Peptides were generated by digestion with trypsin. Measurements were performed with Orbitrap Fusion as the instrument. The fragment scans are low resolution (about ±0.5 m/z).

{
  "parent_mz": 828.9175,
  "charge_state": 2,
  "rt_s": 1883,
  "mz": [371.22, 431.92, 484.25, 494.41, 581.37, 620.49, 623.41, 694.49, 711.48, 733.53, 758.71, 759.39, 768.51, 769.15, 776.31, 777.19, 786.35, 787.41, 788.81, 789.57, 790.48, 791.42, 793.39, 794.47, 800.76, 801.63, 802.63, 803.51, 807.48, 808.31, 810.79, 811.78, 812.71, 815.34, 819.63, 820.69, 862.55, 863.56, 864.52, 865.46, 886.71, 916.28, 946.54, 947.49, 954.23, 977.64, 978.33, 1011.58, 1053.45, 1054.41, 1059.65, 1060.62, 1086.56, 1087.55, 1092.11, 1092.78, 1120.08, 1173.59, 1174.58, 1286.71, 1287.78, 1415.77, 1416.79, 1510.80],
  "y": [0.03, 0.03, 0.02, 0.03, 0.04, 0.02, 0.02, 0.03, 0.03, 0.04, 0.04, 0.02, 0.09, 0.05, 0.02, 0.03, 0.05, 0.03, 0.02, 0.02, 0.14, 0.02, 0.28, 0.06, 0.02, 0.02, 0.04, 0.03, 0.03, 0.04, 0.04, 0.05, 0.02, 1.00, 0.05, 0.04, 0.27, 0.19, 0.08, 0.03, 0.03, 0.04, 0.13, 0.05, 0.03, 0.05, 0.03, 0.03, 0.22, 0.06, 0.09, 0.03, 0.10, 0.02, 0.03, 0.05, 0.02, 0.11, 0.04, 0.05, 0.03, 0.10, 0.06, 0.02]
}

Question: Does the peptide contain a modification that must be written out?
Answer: Yes, this peptide carries carbamidomethylation on C7.

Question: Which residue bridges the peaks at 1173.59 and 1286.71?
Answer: For a gap of 113.12, the match is leucine or isoleucine (L/I), with residue mass 113.08.

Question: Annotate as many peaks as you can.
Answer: 494.41 is y4, 623.41 is y5, 946.54 is y7, 1059.65 is y8, 1173.59 is y9, 1286.71 is y10, 1415.77 is y11, 371.22 is b3, 484.25 is b4, 711.48 is b6, 1510.80 is b12, 768.51 is y6-H2O, 581.37 is b5-NH3, 694.49 is b6-NH3, 947.49 is y7 isotope, 1060.62 is y8 isotope, 1174.58 is y9 isotope, 1287.78 is y10 isotope, 1416.79 is y11 isotope

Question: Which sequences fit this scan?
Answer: LQELNLC(cam)YEYALK [high]